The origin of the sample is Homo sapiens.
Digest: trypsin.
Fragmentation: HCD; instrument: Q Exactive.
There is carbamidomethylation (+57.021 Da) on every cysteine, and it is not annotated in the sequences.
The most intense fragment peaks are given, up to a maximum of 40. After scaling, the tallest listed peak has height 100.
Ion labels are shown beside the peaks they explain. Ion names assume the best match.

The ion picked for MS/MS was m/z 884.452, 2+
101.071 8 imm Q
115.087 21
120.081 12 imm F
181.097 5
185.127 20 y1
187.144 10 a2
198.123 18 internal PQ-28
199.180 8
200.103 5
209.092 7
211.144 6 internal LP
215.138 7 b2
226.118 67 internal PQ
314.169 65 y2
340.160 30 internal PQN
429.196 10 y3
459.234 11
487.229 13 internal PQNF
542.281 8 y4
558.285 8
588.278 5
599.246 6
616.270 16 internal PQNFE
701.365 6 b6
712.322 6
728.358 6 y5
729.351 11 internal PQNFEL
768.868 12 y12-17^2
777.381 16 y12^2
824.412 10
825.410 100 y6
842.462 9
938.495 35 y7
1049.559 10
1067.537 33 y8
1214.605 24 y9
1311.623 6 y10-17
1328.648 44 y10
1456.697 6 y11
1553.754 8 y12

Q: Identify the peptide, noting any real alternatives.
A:
1. LTPQNFELPWLDER[Label:13C(6)15N(4)], probability 0.99